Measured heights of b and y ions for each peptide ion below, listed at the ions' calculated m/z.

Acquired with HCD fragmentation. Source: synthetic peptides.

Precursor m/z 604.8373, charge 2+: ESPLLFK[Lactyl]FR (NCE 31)
175.119, 11 "y1" / 217.082, 6 "b2" /
314.135, 2 "b3" / 322.187, 13 "y2" /
335.190, 1 "y4++" / 391.732, 4 "y5++" /
427.219, 4 "b4" / 444.247, 1 "b7++" /
496.800, 32 "y7++" / 522.303, 33 "y3" /
540.303, 2 "b5" / 669.372, 100 "y4" /
687.371, 1 "b6" / 782.456, 87 "y5" /
895.540, 26 "y6" / 992.593, 27 "y7" /
1079.625, 1 "y8"

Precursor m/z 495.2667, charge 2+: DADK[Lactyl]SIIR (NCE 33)
175.119, 36 "y1" / 187.071, 34 "b2" /
288.203, 30 "y2" / 302.098, 7 "b3" /
344.721, 7 "y5++" / 401.287, 23 "y3" /
402.235, 4 "y6++" / 488.319, 100 "y4" /
502.214, 2 "b4" / 589.246, 2 "b5" /
688.435, 47 "y5" / 803.462, 91 "y6" /
874.499, 2 "y7"

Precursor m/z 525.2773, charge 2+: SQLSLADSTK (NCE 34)
147.113, 12 "y1" / 216.098, 100 "b2" /
248.160, 7 "y2" / 329.182, 8 "b3" /
335.193, 20 "y3" / 416.214, 2 "b4" /
450.219, 16 "y4" / 521.257, 27 "y5" /
634.341, 22 "y6" / 721.373, 75 "y7" /
834.457, 86 "y8"

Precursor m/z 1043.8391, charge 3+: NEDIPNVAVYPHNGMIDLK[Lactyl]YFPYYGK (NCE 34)
147.113, 21 "y1" / 204.134, 13 "y2" /
244.093, 93 "b2" / 359.120, 100 "b3" /
367.198, 18 "y3" / 472.204, 10 "b4" /
627.314, 60 "y5" / 774.382, 19 "y6"

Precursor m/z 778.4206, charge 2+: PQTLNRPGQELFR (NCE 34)
175.119, 15 "y1" / 226.119, 2 "b2" /
327.166, 2 "b3" / 435.271, 2 "y3" /
440.250, 2 "b4" / 691.365, 2 "b12++" /
807.447, 13 "b7" / 846.447, 1 "y7" /
864.469, 68 "b8" / 992.527, 60 "b9" /
1121.570, 100 "b10"

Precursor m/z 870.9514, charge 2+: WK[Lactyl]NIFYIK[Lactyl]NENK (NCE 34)
147.113, 23 "y1" / 261.156, 33 "y2" /
387.203, 100 "b2" / 390.198, 15 "y3" /
501.246, 77 "b3" / 504.241, 62 "y4" /
614.330, 15 "b4" / 704.357, 98 "y5" /
817.441, 53 "y6" / 980.505, 66 "y7" /
1127.573, 71 "y8" / 1237.662, 6 "b8" /
1240.657, 26 "y9" / 1354.700, 50 "y10" /
1554.816, 11 "y11"

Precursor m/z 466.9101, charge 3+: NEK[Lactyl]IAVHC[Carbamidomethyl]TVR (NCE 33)
175.119, 93 "y1" / 244.093, 38 "b2" /
274.187, 12 "y2" / 375.235, 100 "y3" /
421.719, 7 "y7++" / 444.209, 34 "b3" /
612.806, 6 "b10++" / 628.330, 4 "b5" /
842.430, 7 "y7"

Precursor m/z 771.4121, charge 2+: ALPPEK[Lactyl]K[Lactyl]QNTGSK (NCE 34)
147.113, 3 "y1" / 185.128, 2 "b2" /
234.145, 2 "y2" / 282.181, 1 "b3" /
291.166, 4 "y3" / 392.214, 3 "y4" /
506.257, 2 "y5" / 517.777, 1 "y8++" /
630.825, 20 "y10++" / 634.315, 2 "y6" /
679.352, 100 "y11++" / 834.432, 4 "y7" /
1034.548, 3 "y8" / 1163.590, 4 "y9" /
1260.643, 12 "y10" / 1357.696, 9 "y11"

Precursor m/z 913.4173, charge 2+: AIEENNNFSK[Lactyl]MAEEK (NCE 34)
147.113, 50 "y1" / 185.128, 76 "b2" /
276.155, 48 "y2" / 314.171, 33 "b3" /
476.235, 58 "y4" / 607.276, 75 "y5" /
807.392, 49 "y6" / 894.424, 100 "y7" /
1041.492, 61 "y8" / 1155.535, 52 "y9"

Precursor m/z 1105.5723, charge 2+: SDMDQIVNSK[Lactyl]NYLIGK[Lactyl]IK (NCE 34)
147.113, 25 "y1" / 203.066, 15 "b2" /
260.197, 22 "y2" / 334.107, 12 "b3" /
449.134, 30 "b4" / 460.313, 17 "y3" /
517.334, 100 "y4" / 577.192, 43 "b5" /
630.419, 39 "y5" / 690.276, 43 "b6" /
743.503, 40 "y6" / 1020.609, 13 "y8" /
1307.757, 20 "y10" / 1421.800, 58 "y11" /
1520.868, 52 "y12"